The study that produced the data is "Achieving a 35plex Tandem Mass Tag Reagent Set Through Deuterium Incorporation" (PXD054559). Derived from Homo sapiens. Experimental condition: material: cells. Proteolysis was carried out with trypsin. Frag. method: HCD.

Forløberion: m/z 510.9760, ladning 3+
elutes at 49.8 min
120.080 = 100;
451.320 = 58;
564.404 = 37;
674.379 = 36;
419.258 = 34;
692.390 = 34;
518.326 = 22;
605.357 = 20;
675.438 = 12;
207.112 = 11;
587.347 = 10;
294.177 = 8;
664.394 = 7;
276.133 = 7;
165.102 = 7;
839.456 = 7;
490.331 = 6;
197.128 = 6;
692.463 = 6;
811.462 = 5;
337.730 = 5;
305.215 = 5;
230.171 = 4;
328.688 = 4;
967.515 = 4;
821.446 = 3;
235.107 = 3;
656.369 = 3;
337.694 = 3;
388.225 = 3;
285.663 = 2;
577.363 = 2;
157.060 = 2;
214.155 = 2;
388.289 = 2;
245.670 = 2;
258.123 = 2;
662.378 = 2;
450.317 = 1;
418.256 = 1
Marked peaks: [(451.320, "y1 +K(+304.21)"), (564.404, "y2 +L"), (692.463, "y3 +Q"), (419.258, "b1 +(+304.21)-N"), (518.326, "b2 +V"), (605.357, "b3 +S"), (692.390, "b4 +S"), (839.456, "b5 +F"), (967.515, "b6 +Q"), (675.438, "y3-NH3"), (587.347, "b3-H2O"), (674.379, "b4-H2O"), (821.446, "b5-H2O"), (490.331, "a2"), (577.363, "a3"), (664.394, "a4"), (811.462, "a5"), (207.112, "int(SF-CO)"), (235.107, "int(SF)"), (276.133, "int(FQ)"), (120.080, "imm(F)"), (305.215, "cleaved tag")]
Possible sequences:
1. (+304.21)-NVSSFQLK(+304.21) [very strong]
Monoisotopic mass: 1529.9063 Da | Bonds covered: 7 of 7 | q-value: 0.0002 | Protein match: SWI/SNF-related matrix-associated actin-dependent regulator of chromatin subfamily A member 1 (SMARCA1, P28370) | Organism: Homo sapiens